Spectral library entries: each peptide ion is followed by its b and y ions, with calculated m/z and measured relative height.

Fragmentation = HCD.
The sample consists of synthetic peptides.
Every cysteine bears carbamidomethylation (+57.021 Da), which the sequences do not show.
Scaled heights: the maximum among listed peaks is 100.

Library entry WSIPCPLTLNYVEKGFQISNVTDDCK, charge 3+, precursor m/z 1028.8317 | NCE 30
147.113 5 y1
274.119 100 b2
307.143 94 y2
422.170 37 y3
537.197 19 y4
638.245 49 y5
737.313 7 y6
756.362 4 y13^2
851.356 19 y7
938.388 61 y8
1008.970 6 y17^2
1051.472 29 y9
1116.036 7 y19^2
1179.531 17 y10
1221.104 71 y21^2
1326.599 7 y11
1349.646 33 y23^2
1383.621 26 y12

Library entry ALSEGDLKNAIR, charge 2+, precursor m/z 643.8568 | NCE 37
175.119 42 y1
185.128 59 b2
272.160 17 b3
288.203 9 y2
357.735 14 y6^2
359.240 16 y3
401.203 1 b4
415.248 4 y7^2
443.759 28 y8^2
473.283 53 y4
508.280 15 y9^2
551.796 54 y10^2
573.251 2 b6
601.378 52 y5
608.338 12 y11^2
686.336 1 b7
714.462 76 y6
814.430 1 b8
829.489 20 y7
886.510 87 y8
928.473 3 b9
999.511 2 b10
1015.553 34 y9
1102.585 100 y10
1215.669 2 y11

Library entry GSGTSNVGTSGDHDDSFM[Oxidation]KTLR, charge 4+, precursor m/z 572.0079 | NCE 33
145.061 19 b2
175.119 10 y1
202.082 31 b3
259.176 2 y4^2
288.203 5 y2
303.130 10 b4
332.694 4 y5^2
389.251 14 y3
422.536 3 y10^3
449.744 12 y7^2
479.886 3 y12^3
507.258 4 y8^2
508.896 11 y13^3
517.346 17 y4
542.579 5 y14^3
561.586 32 y15^3
564.771 4 y9^2
594.609 10 y16^3
632.623 3 y17^3
633.301 23 y10^2
661.634 4 y18^3
664.381 6 y5
690.814 4 y11^2
719.325 20 y12^2
762.841 39 y13^2
813.365 21 y14^2
841.876 100 y15^2
891.410 18 y16^2
898.482 6 y7
948.431 3 y17^2
991.947 5 y18^2
1013.508 6 y8
1128.535 4 y9

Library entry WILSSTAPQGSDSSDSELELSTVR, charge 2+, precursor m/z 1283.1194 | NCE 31
175.119 7 y1
300.171 35 b2
375.235 4 y3
413.255 10 b3
462.267 16 y4
500.287 3 b4
575.351 15 y5
704.394 9 y6
759.404 8 b7
817.478 11 y7
903.921 50 y17^2
939.440 9 y18^2
946.520 3 y8
1033.552 27 y9
1148.579 2 y10
1235.611 4 y11
1322.643 30 y12
1437.670 10 y13
1524.702 3 y14
1581.724 23 y15
1709.782 3 y16
1806.835 100 y17
1877.872 15 y18
1978.920 4 y19

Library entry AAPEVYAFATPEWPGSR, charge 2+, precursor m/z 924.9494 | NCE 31
143.081 2 b2
175.119 6 y1
240.134 5 b3
319.172 2 y3
369.177 20 b4
416.225 55 y4
468.245 16 b5
602.305 38 y5
631.309 17 b6
702.346 10 b7
731.347 2 y6
828.400 100 y7
849.414 6 b8
853.912 2 y15^2
920.451 2 b9
929.448 58 y8
1000.485 73 y9
1147.553 86 y10
1218.590 74 y11
1381.654 82 y12
1480.722 19 y13
1609.765 6 y14

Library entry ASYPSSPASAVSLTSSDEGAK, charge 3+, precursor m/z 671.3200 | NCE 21
147.113 2 y1
159.076 1 b2
322.140 8 b3
419.193 3 b4
454.222 3 y9^2
497.738 7 y10^2
519.241 4 y5
606.273 11 y6
693.305 28 y7
710.352 7 y15^2
794.353 48 y8
797.384 3 y17^2
845.910 100 y18^2
907.437 11 y9
919.416 15 b10
927.442 5 y19^2
994.469 24 y10
1018.484 7 b11
1105.516 5 b12